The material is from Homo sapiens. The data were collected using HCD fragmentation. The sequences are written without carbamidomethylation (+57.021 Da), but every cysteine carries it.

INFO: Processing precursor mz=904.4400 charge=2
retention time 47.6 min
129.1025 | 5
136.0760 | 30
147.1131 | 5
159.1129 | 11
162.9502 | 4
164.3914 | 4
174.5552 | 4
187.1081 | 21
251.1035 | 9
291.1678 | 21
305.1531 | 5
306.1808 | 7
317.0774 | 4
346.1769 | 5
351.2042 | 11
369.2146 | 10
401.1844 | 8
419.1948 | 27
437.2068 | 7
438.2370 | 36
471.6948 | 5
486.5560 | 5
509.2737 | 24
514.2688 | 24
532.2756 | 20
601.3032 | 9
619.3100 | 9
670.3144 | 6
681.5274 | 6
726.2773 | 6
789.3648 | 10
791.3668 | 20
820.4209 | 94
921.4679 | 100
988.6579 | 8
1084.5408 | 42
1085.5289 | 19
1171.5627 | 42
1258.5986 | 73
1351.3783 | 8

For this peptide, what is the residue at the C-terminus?
Residue: lysine (K).

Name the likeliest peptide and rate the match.
SVYSLSSYTPDVAFGSK, 99%

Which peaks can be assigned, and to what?
mz,ion
129.1025,y1-H2O
136.0760,imm. Y
147.1131,y1
159.1129,a2
187.1081,b2
251.1035,YS internal
291.1678,y3
419.1948,b4-H2O
437.2068,b4
438.2370,y4
509.2737,y5
532.2756,b5-H2O
619.3100,b6-H2O
820.4209,y8
921.4679,y9
1084.5408,y10
1085.5289,b10
1171.5627,y11
1258.5986,y12

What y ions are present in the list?
y1, y3, y4, y5, y8, y9, y10, y11 and y12.

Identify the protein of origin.
Sentrin-specific protease 1 (SENP1, Q9P0U3), residues 268 to 284.

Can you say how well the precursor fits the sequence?
Error -1.2 ppm vs. calculated m/z 904.4411.